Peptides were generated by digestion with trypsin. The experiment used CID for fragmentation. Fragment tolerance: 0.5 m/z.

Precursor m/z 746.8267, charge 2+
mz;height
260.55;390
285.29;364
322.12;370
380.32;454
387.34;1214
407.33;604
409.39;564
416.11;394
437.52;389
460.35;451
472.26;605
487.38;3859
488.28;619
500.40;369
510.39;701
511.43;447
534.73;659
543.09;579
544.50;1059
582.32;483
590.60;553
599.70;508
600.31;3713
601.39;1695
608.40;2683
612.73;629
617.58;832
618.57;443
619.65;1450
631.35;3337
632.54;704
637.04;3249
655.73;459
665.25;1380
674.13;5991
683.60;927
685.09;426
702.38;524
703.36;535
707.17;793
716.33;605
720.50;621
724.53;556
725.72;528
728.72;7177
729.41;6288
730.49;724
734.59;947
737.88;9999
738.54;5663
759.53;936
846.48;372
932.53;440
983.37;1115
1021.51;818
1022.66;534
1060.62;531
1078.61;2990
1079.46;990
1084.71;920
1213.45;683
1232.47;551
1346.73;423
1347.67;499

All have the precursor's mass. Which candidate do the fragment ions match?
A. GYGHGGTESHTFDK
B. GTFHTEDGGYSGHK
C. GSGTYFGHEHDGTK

Candidate A: GYGHGGTESHTFDK. Ion types: b and y; matched: 17 for A, 3 for B and 2 for C.

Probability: 99%
Ions assigned: 737.88 -> p-H2O++, 674.13 -> b13++, 637.04 -> y12++, 1078.61 -> y10, 608.40 -> y11++, 387.34 -> a4, 983.37 -> b10, 1079.46 -> y10 iso1, 734.59 -> y6, 759.53 -> b8, 1084.71 -> b11, 1021.51 -> y9, 510.39 -> y4, 472.26 -> b5, 409.39 -> y3, 1022.66 -> y9 iso1, 1060.62 -> y10-H2O, 1346.73 -> b13